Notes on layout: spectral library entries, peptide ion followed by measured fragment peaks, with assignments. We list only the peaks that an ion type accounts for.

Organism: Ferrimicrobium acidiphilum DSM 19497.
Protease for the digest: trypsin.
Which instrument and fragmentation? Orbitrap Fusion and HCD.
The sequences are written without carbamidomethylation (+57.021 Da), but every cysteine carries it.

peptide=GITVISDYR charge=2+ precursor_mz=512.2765
(143.118 34.2) (a2) | (171.113 17.6) (b2) | (173.129 21.0) (internal-TV-CO) | (175.119 9.3) (y1) | (183.113 3.2) (internal-TV-H2O) | (201.124 14.1) (internal-TV) | (254.150 20.4) (b3-H2O) | (272.161 20.6) (b3)
(338.183 43.0) (y2) | (343.234 2.3) (a4) | (353.219 19.9) (b4-H2O) | (371.229 8.3) (b4) | (453.210 5.7) (y3) | (466.304 2.3) (b5-H2O) | (503.268 7.0) (parent-H2O^2) | (540.242 40.0) (y4)
(653.326 100.0) (y5) | (752.394 33.3) (y6) | (853.441 53.9) (y7)
Confidence in the match: 0.99

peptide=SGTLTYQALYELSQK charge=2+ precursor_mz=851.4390
(187.144 7.8) (internal-TL-CO) | (197.128 9.5) (internal-TL-H2O) | (200.104 10.0) (internal-QA) | (215.138 7.3) (internal-TL) | (216.098 7.7) (internal-SQ) | (228.098 26.5) (b3-H2O) | (246.109 44.8) (b3) | (275.172 8.3) (y2)
(292.130 7.6) (internal-YQ) | (313.188 23.1) (internal-QAL) | (331.197 7.9) (a4) | (341.183 23.3) (b4-H2O) | (359.195 10.9) (b4) | (362.204 40.3) (y3) | (442.230 25.1) (b5-H2O) | (460.242 16.7) (b5)
(475.289 32.9) (y4) | (477.238 7.7) (internal-ALYE) | (604.332 32.6) (y5) | (623.310 8.2) (b6) | (733.352 9.4) (b7-H2O) | (767.396 53.7) (y6) | (804.397 8.6) (b8-H2O) | (842.437 9.2) (parent-H2O^2)
(880.480 42.9) (y7) | (917.478 7.6) (b9-H2O) | (951.517 87.8) (y8) | (1061.567 8.0) (y9-H2O) | (1062.557 28.4) (y9-NH3) | (1079.575 72.0) (y9) | (1242.639 100.0) (y10) | (1343.683 94.4) (y11)
Confidence in the match: 0.99